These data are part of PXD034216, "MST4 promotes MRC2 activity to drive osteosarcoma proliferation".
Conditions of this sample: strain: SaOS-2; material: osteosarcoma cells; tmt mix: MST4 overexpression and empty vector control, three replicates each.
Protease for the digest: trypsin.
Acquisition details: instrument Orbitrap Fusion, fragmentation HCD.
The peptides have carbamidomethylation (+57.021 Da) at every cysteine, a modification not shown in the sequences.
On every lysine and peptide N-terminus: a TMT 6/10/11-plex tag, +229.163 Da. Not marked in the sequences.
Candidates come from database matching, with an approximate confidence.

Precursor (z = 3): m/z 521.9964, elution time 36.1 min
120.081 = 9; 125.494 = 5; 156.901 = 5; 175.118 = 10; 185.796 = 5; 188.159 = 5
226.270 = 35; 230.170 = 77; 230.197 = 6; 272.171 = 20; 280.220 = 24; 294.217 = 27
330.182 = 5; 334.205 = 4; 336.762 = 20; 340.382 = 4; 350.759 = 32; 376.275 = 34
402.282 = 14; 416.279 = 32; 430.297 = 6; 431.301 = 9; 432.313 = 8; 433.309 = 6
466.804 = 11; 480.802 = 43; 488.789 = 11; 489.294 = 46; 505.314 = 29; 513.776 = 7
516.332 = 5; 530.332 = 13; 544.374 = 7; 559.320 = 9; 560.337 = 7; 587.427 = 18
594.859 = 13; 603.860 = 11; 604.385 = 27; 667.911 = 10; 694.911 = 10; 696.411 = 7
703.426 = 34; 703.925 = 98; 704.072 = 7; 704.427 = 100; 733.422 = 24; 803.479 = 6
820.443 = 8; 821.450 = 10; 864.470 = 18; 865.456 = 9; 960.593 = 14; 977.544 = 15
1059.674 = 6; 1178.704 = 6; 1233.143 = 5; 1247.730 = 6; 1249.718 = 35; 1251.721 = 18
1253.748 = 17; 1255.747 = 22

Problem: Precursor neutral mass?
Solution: 1562.967 Da, the result of (m/z minus 1.00728) times 3.

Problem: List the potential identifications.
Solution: KLMEVEK (confidence 0.99)

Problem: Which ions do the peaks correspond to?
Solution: 230.170 (whole tag), 294.217 (b1++), 350.759 (b2++), 376.275 (y1), 416.279 (b3++), 480.802 (b4++), 505.314 (y2), 530.332 (b5++), 587.427 (b1), 594.859 (b6++), 604.385 (y3), 733.422 (y4), 864.470 (y5), 960.593 (b4), 977.544 (y6), 1059.674 (b5)